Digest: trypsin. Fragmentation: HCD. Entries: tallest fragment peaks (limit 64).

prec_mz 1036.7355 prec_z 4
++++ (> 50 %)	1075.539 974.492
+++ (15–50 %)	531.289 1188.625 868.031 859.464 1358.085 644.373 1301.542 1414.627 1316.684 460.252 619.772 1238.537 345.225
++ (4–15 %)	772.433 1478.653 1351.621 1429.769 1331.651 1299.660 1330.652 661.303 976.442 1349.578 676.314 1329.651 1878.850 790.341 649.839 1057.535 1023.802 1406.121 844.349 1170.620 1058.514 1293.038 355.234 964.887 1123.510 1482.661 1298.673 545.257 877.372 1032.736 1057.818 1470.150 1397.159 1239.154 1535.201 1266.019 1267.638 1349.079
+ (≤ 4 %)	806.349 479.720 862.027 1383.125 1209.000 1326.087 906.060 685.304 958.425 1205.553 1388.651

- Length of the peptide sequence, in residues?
  36 residues long.

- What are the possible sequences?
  {"C[+57.0215]TDKGVESVFDIMEM[+15.9949]EDEERNALLQLTDSQIADVAR": "98%"}

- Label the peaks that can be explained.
  345.23 → y3
355.23 → internal-LLQ
460.25 → y4
479.72 → b9-H2O^2
531.29 → y5
619.77 → b11^2
644.37 → y6
649.84 → y12-H2O^2
661.30 → b6
676.31 → b12^2
772.43 → y7
790.34 → b7
806.35 → b14^2
844.35 → b21^3
859.46 → y8
868.03 → b22^3
877.37 → b8
958.43 → b9-H2O
974.49 → y9
976.44 → b9
1023.80 → b26^3
1057.54 → y10-H2O
1058.51 → y10-NH3
1075.54 → y10
1123.51 → b10
1170.62 → y11-H2O
1188.63 → y11
1209.00 → b20^2
1238.54 → b11
1266.02 → b21^2
1293.04 → b22-NH3^2
1298.67 → y12-H2O
1299.66 → y12-NH3
1301.54 → b22^2
1316.68 → y12
1349.08 → b23-H2O^2
1349.58 → b23-NH3^2
1351.62 → b12
1358.09 → b23^2
1388.65 → y24-NH3^2
1397.16 → y24^2
1406.12 → b24-NH3^2
1414.63 → b24^2
1429.77 → y13
1470.15 → b25-NH3^2
1478.65 → b25^2
1482.66 → b13
1535.20 → b26^2